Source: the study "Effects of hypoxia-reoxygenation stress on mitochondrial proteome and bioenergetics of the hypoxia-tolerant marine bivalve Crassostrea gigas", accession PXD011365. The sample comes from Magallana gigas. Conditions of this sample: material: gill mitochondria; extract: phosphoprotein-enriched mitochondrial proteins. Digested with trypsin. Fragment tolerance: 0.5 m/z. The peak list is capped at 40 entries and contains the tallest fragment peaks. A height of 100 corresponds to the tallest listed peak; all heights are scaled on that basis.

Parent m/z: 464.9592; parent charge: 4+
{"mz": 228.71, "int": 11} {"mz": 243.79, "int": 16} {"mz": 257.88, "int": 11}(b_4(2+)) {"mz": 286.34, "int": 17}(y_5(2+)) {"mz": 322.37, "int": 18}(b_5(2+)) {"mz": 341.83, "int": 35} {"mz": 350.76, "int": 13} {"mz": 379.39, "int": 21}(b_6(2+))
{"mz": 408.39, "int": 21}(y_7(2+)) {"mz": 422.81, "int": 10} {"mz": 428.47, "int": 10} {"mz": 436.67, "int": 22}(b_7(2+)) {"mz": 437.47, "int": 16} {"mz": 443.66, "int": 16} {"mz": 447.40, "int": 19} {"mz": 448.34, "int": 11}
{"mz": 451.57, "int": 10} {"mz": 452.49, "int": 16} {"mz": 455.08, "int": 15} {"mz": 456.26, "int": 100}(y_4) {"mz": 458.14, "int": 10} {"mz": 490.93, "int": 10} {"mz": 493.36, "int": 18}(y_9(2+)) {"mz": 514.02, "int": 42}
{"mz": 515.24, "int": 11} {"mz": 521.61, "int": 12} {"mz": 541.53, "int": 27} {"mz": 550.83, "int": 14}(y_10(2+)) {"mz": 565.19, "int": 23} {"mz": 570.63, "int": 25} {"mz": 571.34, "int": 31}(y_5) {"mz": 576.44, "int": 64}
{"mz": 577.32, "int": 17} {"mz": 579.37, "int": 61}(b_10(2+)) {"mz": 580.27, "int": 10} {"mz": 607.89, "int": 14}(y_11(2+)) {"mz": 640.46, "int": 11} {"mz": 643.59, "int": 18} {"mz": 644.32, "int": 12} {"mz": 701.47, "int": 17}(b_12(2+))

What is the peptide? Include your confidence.
YRGHENDGLDEDHTAK
ID confidence: high
Runners-up: none

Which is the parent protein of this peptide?
Uncharacterized protein (CGI_10027089, K1QJG6), residues 419 to 434.